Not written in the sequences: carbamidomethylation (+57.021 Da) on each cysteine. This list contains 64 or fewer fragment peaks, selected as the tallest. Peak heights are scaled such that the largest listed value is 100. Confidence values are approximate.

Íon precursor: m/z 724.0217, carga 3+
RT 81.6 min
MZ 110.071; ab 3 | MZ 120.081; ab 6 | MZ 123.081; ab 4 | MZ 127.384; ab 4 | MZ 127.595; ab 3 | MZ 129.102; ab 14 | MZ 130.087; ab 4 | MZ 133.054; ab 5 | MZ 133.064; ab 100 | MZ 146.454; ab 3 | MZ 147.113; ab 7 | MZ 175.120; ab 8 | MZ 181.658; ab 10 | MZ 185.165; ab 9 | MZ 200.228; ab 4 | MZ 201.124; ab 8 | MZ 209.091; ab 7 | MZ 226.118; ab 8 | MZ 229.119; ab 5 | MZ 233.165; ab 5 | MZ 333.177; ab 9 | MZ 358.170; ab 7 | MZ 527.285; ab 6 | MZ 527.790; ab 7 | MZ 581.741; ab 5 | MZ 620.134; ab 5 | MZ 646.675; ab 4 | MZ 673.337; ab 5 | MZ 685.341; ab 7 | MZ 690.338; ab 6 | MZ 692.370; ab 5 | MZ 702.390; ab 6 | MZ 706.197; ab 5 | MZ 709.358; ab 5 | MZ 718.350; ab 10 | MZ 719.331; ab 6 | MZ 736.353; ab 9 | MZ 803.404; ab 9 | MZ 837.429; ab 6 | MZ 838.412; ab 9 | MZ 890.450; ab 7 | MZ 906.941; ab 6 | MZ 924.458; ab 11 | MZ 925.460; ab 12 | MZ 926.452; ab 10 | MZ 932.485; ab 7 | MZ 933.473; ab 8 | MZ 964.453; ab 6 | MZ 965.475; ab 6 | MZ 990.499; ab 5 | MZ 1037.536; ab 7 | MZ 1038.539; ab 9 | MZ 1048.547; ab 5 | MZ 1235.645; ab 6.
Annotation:
y1 +K	147.113
y3 +AD	333.177
y6 +EID	690.338
y7 +I	803.404
y9^2 +LH	527.285
y13^2	736.353
y16^2 +LEV	906.941
y17^2 +D	964.453
b3 +NKD	358.170
y1-18	129.102
y1-17	130.087
b2-17	226.118
precursor-17^3	718.350
H immonium	110.071
y9^2 M+1	527.790
Plausible peptides: {"NKDLEVDTSDLHIEIDADK": 0.90}
Chemical formula: C91H148N24O37; Calculated monoisotopic mass: 2169.0437 Da; Backbone bonds with an ion: 8 of 18; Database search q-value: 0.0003; Protein match: Chaperone protein HtpG (htpG, P9WMJ7); Neutral mass: 2169.043 Da; Stretches of unproven order: N1-K2, L4-V6, D7-D10, L11-H12, E14-D16, A17-D18

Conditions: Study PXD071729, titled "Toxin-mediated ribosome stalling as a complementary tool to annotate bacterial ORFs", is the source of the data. Species: Mycobacterium tuberculosis H37Rv. Digestion protease: trypsin. Instrument: Orbitrap Eclipse.